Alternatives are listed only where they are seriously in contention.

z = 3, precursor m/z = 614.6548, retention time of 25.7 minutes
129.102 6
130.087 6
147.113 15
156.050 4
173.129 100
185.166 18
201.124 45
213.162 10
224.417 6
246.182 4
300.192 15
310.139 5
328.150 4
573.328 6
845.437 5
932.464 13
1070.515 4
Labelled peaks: y1 +K (147.113); y2 +V (246.182); y5 +PET (573.328); y8 +GNT (845.437); y9 +S (932.464); b2 +SL (201.124); b3 +V (300.192); y1-H2O (129.102); y1-NH3 (130.087); a2 (173.129); LV-CO internal (185.166); LV internal (213.162); TPE-H2O internal (310.139); TPE internal (328.150)
Best candidate: SLVILC(+57.02)SHSGNTPETVK
Estimated probability: 90%
Also possible: nothing close
Mods: carbamidomethylation on C6; Mass error: +3.9 ppm; Matched intensity: 95%; Bond coverage: 7 of 16; Protein: Fructosamine deglycase FrlB (frlB, O32157); Organism: Bacillus subtilis; Neutral mass: 1840.943 Da; Stretches of unproven order: S1-L2, I4-H8, G10-T12, P13-T15

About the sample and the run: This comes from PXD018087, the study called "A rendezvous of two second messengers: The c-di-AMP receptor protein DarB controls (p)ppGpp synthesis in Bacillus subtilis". Sample source (organism): Bacillus subtilis subsp. subtilis str. 168. Conditions of this sample: strain: 168; material: affinity pull-down eluate; extract: SDS-PAGE gel band, in-gel trypsin digest. Protein digestion was performed with trypsin. Which fragmentation method? HCD.